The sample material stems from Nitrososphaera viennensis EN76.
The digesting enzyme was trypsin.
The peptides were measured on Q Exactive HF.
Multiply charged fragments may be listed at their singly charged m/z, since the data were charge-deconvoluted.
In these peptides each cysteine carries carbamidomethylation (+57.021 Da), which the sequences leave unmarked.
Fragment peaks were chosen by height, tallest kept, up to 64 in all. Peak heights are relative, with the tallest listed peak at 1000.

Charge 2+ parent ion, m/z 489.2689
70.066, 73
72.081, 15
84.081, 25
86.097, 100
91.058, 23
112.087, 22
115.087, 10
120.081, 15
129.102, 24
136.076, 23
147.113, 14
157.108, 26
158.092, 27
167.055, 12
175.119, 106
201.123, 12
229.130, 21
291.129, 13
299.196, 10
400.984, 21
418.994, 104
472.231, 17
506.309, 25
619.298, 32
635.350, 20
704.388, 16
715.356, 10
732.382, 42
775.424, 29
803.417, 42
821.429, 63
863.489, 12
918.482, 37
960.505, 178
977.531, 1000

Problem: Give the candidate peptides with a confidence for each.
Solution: RWEFLAR (0.99)

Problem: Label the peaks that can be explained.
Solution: 977.531 (prec) | 175.119 (y1) | 86.097 (immonium L/I) | 821.429 (y6) | 803.417 (b6) | 732.382 (b5) | 619.298 (b4) | 775.424 (a6) | 158.092 (y1-NH3) | 157.108 (y1-H2O) | 506.309 (y4) | 112.087 (immonium R-NH3) | 229.130 (y2-NH3) | 635.350 (y5) | 472.231 (b3) | 704.388 (a5) | 120.081 (immonium F) | 715.356 (b5-NH3)

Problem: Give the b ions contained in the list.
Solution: b3, b4, b5 and b6.